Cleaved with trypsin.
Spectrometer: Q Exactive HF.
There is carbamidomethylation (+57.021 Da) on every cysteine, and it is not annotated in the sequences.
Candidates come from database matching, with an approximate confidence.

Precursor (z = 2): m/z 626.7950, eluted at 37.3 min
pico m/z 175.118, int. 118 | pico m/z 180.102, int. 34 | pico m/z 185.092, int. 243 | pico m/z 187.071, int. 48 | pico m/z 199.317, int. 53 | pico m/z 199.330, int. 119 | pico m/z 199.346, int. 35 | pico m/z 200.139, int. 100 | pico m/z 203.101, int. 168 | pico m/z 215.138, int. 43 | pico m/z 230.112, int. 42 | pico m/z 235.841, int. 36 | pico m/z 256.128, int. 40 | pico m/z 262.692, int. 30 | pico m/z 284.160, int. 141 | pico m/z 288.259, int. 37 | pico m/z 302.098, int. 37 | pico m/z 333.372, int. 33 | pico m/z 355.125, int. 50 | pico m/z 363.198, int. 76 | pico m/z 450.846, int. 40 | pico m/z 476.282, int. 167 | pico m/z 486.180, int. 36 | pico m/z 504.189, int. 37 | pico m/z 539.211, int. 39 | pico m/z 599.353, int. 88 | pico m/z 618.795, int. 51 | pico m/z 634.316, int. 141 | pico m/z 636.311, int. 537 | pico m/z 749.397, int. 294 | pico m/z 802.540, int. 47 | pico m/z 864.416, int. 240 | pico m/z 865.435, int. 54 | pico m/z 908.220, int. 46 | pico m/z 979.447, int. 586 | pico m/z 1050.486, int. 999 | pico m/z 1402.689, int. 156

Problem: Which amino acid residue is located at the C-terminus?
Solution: Arginine, i.e. R.

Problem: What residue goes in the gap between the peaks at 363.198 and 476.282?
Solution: The residue matching the gap of 113.084 is leucine or isoleucine (L/I), residue mass 113.084.

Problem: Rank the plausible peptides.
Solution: TTADDICLTSR [99%]

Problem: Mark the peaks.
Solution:
  175.118 y1
  185.092 b2-H2O
  187.071 internal AD
  203.101 b2
  215.138 internal LT
  256.128 b3-H2O
  302.098 internal ADD
  363.198 y3
  476.282 y4
  486.180 b5-H2O
  504.189 b5
  636.311 y5
  749.397 y6
  864.416 y7
  979.447 y8
  1050.486 y9